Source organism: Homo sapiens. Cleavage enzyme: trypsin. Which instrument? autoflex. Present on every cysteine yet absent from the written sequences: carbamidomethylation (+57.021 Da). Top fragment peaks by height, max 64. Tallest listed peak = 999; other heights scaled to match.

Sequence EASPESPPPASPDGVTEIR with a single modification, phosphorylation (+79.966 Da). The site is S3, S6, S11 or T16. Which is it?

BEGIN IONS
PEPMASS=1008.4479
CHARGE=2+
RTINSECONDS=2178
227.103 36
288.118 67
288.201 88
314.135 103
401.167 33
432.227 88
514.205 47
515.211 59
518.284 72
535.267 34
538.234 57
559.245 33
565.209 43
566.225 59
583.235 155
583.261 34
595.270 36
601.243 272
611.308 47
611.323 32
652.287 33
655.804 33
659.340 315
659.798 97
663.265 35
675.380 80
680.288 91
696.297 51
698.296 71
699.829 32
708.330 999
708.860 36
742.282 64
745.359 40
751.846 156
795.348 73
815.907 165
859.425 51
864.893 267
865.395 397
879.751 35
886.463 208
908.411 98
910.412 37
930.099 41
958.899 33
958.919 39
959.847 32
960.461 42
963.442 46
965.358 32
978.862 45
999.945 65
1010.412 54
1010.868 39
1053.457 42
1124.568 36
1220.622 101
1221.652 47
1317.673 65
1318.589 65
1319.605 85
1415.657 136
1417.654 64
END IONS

The peptide is EASPESPPPAS(+79.97)PDGVTEIR, with the modification on S11. The modification must be on S11, not on S6, to fit b6 at 601.243, y13 2+ at 708.330 and y13 at 1415.657. Judged by y4 at 518.284 and y8 at 886.463, the fit is to S11 and not to T16. What is seen for b6 at 601.243, y13 2+ at 708.330 and y16 2+ at 864.893 fits S11 and does not fit S3.

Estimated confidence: very strong, 99%
What each peak is: 288.201 y2; 518.284 y4; 886.463 y8; 1053.457 y9; 1318.589 y12; 659.798 y12 2+; 1415.657 y13; 708.330 y13 2+; 751.846 y14 2+; 864.893 y16 2+; 908.411 y17 2+; 288.118 b3; 514.205 b5; 601.243 b6; 698.296 b7; 795.348 b8; 963.442 b10; 1220.622 y12-H3PO4; 1317.673 y13-H3PO4; 659.340 y13-H3PO4 2+; 815.907 y16-H3PO4 2+; 859.425 y17-H3PO4 2+; 583.235 b6-H2O; 680.288 b7-H2O; 999.945 parent-NH3 2+; 227.103 int PE; 314.135 int SPE; 401.167 int SPES; 865.395 y16 2+ 13C